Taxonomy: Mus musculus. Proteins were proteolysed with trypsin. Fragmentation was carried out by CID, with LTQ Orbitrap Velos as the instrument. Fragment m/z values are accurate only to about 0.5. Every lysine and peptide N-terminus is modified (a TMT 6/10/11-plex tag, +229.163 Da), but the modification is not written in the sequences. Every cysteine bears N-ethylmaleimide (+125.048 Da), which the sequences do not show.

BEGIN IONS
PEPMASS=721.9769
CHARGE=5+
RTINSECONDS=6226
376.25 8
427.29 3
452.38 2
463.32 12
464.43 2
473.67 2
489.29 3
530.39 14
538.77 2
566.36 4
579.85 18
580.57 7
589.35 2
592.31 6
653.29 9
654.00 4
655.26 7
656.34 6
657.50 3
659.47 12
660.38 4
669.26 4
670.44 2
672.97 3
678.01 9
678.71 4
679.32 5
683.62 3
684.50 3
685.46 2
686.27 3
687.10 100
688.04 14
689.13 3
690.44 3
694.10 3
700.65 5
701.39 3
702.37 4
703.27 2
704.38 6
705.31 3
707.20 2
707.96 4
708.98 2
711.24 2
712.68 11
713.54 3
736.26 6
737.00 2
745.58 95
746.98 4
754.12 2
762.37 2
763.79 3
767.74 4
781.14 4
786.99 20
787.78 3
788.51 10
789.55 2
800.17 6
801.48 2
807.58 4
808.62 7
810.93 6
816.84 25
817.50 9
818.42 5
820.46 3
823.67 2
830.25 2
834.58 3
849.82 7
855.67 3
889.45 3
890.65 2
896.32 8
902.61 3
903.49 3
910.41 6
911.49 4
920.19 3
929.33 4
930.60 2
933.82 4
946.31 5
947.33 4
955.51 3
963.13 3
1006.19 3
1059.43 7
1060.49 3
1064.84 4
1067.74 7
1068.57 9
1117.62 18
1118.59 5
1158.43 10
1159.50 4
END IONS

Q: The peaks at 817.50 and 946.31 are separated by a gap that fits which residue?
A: The separation is 128.81, consistent with glutamate (E) at residue mass 129.04.

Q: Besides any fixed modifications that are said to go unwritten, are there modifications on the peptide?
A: None to report.

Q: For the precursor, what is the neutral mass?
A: With 1.00728 as the proton mass, (m/z − 1.00728) × 5 = 3604.848 Da.

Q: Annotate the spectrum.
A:
| m/z | ion |
|---|---|
| 376.25 | y1 +K |
| 463.32 | y2 +S |
| 592.31 | y3 +E |
| 687.10 | y11^2+ |
| 816.84 | y17^3+ |
| 589.35 | b4 |
| 817.50 | b5 +C |
| 946.31 | b6 +E |
| 1059.43 | b7 +L |
| 530.39 | b7^2+ |
| 1158.43 | b8 +V |
| 579.85 | b8^2+ |
| 653.29 | b9^2+ +F |
| 1117.62 | b14^2+ |
| 464.43 | y2 13C |
| 818.42 | b5 13C |
| 947.33 | b6 13C |
| 1060.49 | b7 13C |
| 1159.50 | b8 13C |

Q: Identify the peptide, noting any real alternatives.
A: GSNTCELVFEDCKVPAANVLSQESK (99%)

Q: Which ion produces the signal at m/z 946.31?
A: m/z 946.31 corresponds to b6, i.e. the first 6 residues (GSNTCE), charge 1+.